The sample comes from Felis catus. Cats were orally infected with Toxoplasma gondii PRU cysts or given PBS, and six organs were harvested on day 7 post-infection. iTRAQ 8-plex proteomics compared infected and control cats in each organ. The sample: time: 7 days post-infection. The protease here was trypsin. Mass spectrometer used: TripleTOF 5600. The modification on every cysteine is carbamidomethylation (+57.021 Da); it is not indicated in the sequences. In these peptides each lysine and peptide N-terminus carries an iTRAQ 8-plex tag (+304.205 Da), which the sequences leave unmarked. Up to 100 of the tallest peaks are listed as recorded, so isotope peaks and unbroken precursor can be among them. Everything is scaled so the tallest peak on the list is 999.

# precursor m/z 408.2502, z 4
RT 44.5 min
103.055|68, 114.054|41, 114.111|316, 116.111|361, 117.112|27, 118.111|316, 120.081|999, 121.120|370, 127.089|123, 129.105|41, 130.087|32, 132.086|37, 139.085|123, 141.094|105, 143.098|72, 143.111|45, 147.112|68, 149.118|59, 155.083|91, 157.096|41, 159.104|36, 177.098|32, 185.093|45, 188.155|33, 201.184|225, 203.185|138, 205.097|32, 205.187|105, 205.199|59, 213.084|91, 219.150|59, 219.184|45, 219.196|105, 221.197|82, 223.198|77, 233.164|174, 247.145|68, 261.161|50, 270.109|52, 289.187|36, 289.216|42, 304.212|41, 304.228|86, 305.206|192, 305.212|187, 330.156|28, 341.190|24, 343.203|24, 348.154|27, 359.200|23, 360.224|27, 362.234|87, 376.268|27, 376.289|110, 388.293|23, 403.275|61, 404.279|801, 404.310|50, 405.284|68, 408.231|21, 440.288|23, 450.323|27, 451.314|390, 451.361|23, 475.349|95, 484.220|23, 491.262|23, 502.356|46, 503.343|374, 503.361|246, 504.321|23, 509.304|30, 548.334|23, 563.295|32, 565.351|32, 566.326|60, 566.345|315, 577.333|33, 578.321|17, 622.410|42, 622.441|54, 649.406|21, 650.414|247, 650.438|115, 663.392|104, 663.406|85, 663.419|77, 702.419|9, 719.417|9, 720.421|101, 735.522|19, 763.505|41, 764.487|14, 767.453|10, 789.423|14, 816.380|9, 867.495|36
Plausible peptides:
1. VVFIFGPDK (prob. 99%)
Calculated monoisotopic mass: 1628.9751 Da
Mass error: -2.1 ppm
Bonds covered: 8 of 8
From protein: Peroxiredoxin-6 (PRDX6, A0ABI7WE97)
Residues: 155-163
Neutral mass: 1628.972 Da
Order taken from the database: none
Peak labels:
- 451.314: y1
- 566.345: y2
- 663.392: y3
- 720.421: y4
- 867.495: y5
- 404.279: b1
- 503.343: b2
- 650.414: b3
- 763.505: b4
- 548.334: y2-H2O
- 702.419: y4-H2O
- 376.289: a1
- 475.349: a2
- 622.410: a3
- 270.109: int GPD
- 360.224: int VFI
- 305.212: intact tag
- 114.111: tag reporter
- 116.111: tag reporter
- 117.112: tag reporter
- 118.111: tag reporter
- 121.120: tag reporter
- 405.284: b1 M+1